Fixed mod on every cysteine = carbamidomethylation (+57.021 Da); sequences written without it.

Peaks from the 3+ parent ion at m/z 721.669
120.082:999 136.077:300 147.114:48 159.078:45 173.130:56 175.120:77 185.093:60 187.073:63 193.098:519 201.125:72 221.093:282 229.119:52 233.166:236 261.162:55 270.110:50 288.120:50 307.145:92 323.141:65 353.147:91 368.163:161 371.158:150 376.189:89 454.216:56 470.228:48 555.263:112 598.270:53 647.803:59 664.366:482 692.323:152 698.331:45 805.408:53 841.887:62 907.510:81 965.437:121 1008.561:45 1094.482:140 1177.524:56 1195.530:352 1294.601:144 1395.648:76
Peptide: GYFIDATTVTECLHTFCK [secure]
Molecular formula: C96H143N23O30S2; Backbone bonds with an ion: 14 of 17; Protein match: Polycomb group RING finger protein 3 (LOC113499716, A0A7E5W787); Precursor neutral mass: 2161.985 Da
Peak labels: {"120.082": "imm(F)", "193.098": "a2", "1195.530": "y9", "136.077": "imm(Y)", "221.093": "b2", "233.166": "internal FI-CO", "368.163": "b3", "692.323": "y5", "1294.601": "y10", "1094.482": "y8", "965.437": "y7", "555.263": "y4", "307.145": "y2", "376.189": "internal FID", "1395.648": "y11", "201.125": "internal TV", "187.073": "internal DA", "841.887": "y14^2", "647.803": "y10^2", "1177.524": "y9-H2O", "454.216": "y3", "173.130": "internal TV-CO", "261.162": "internal FI", "598.270": "y9^2", "805.408": "y6", "229.119": "internal ID", "270.110": "internal DAT-H2O", "288.120": "internal DAT", "147.114": "y1", "159.078": "internal DA-CO", "698.331": "y11^2"}

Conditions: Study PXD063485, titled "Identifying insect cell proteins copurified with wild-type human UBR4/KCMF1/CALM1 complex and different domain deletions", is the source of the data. Species sampled: Trichoplusia ni. Experimental condition: strain: High Five cells; material: purified recombinant human UBR4/KCMF1/CALM1 complex with copurified insect proteins; extract: HisTrap affinity and size-exclusion purification. Enzymatic digestion was performed using trypsin. Precursors were fragmented using HCD; instrument: Orbitrap Exploris 480.